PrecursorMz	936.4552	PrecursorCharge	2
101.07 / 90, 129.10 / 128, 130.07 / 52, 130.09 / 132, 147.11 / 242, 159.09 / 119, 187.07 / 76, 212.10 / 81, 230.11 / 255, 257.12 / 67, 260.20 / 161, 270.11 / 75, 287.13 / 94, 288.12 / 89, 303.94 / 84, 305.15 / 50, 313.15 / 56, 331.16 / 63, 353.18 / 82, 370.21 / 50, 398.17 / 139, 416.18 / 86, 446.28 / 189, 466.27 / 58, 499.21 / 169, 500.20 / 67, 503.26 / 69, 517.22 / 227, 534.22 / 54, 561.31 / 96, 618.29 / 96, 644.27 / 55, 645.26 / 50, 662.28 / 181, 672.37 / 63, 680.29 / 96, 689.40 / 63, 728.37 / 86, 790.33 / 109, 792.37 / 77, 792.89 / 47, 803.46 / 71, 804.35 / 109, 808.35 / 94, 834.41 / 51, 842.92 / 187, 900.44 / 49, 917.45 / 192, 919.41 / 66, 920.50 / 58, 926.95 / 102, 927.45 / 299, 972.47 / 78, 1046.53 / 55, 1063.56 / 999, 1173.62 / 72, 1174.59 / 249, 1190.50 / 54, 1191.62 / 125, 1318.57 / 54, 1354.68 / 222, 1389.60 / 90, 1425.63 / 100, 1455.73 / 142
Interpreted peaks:
- 147.11: y_1 +K
- 260.20: y_2 +I
- 446.28: y_3 +W
- 561.31: y_4 +D
- 689.40: y_5 +K
- 1063.56: y_8 +PYN
- 1191.62: y_9 +Q
- 1354.68: y_10 +Y
- 1455.73: y_11 +T
- 728.37: y_11++
- 842.92: y_13++ +TQ
- 900.44: y_14++ +D
- 187.07: b_2 +AD
- 288.12: b_3 +T
- 416.18: b_4 +Q
- 517.22: b_5 +T
- 680.29: b_6 +Y
- 808.35: b_7 +Q
- 1425.63: b_12
- 129.10: y_1-H2O
- 130.09: y_1-NH3
- 672.37: y_5-NH3
- 1046.53: y_8-NH3
- 1174.59: y_9-NH3
- 834.41: y_13-NH3++
- 270.11: b_3-H2O
- 398.17: b_4-H2O
- 499.21: b_5-H2O
- 500.20: b_5-NH3
- 662.28: b_6-H2O
- 790.33: b_7-H2O
- 926.95: precursor-H2O++
- 927.45: precursor-NH3++
- 212.10: internal TQ-H2O
- 230.11: internal TQ
- 313.15: internal TQT-H2O
- 331.16: internal TQT
- 503.26: internal PYNK
- 618.29: internal PYNKD
- 101.07: immonium Q
- 159.09: immonium W
Rank 1: ADTQTYQPYNKDWIK at M+1 (0.90)
Modifications: none
Molecular formula: C85H123N21O27
Calculated mass: 1869.8897 Da
Explained intensity: 78%
Measured neutral mass: 1870.896 Da (M+1 peak)

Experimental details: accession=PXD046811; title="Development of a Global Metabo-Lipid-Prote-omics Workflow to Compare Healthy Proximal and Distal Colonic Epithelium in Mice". Origin (species): Mus musculus. The sample: genotype: wild type; health: healthy. The sample was digested using trypsin. Run on Q Exactive HF-X, fragmented with HCD.